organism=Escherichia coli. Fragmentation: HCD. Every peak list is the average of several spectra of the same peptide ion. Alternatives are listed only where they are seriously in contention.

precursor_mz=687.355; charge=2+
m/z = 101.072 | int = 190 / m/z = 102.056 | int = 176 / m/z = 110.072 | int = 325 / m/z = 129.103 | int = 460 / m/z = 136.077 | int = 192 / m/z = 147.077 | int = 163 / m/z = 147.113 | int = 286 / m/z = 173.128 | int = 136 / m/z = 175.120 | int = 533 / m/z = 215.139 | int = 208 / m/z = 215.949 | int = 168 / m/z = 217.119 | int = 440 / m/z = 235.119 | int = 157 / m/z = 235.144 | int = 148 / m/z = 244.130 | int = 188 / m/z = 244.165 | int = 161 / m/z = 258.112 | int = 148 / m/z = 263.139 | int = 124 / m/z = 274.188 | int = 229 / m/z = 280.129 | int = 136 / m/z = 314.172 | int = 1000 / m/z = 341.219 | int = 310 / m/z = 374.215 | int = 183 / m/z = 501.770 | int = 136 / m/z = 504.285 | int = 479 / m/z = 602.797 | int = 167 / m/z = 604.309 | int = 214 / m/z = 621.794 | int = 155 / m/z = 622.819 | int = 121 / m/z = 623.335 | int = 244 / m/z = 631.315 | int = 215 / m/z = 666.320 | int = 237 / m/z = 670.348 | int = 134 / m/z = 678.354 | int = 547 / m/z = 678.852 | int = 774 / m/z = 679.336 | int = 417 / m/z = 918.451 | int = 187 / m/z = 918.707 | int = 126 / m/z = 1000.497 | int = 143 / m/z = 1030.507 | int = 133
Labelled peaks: {"y1": 175.120, "y3": 374.215, "y5": 604.309, "y8 2+": 501.770, "b8": 1000.497, "a1": 102.056, "a2": 215.139, "prec-H2O 2+": 678.354, "prec-NH3 2+": 678.852, "imm. Q": 101.072}
Best hit: ELERIETEAQR
Chance of being right: 0.99
Other candidates: none
Calculated monoisotopic mass: 1372.6947 Da
Share of listed intensity explained: 30%
Backbone bonds with an ion: 4 of 10
Order taken from the database: E1-E3, R4-E6, T7-E8, A9-Q10